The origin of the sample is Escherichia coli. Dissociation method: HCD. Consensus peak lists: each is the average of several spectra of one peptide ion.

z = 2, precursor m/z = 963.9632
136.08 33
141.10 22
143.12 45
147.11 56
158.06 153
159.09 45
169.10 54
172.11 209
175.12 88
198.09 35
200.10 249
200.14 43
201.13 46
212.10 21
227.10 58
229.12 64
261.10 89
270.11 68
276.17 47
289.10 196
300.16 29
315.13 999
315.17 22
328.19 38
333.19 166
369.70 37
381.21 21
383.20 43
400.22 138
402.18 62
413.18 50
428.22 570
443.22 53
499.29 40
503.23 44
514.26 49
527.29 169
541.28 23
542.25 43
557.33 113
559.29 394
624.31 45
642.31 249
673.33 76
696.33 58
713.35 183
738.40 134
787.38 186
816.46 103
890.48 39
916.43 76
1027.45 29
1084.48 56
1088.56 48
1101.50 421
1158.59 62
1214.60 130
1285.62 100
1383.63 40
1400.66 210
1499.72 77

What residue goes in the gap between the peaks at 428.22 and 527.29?
Subtraction gives 99.07, which matches the residue mass of valine (V) (99.07).

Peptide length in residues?
Number of residues: 17.

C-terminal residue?
The residue is lysine (K).

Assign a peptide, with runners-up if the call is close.
1. [+57.0215]-AADLVDALGQENNPEWK [99%]

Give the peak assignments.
[(147.11, "y1"), (159.09, "immonium W"), (172.11, "a2"), (200.10, "b2"), (201.13, "DL-CO internal"), (212.10, "NP internal"), (227.10, "PE internal"), (229.12, "DL internal"), (300.16, "ADL internal"), (315.13, "b3"), (328.19, "DLV internal"), (333.19, "y2"), (400.22, "a4"), (413.18, "PEW internal"), (428.22, "b4"), (443.22, "DLVD internal"), (499.29, "a5"), (527.29, "b5"), (541.28, "y4-H2O"), (559.29, "y4"), (624.31, "b6-H2O"), (642.31, "b6"), (673.33, "y5"), (713.35, "b7"), (787.38, "y6"), (916.43, "y7"), (1027.45, "y8-NH3"), (1084.48, "y9-NH3"), (1101.50, "y9"), (1214.60, "y10"), (1285.62, "y11"), (1383.63, "y12-NH3"), (1400.66, "y12"), (1499.72, "y13")]

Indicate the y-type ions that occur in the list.
y1, y2, y4, y5, y6, y7, y9, y10, y11, y12 and y13.

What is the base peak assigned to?
Peak m/z 315.13 -> b3: the first 3 residues (AAD), charge 1+.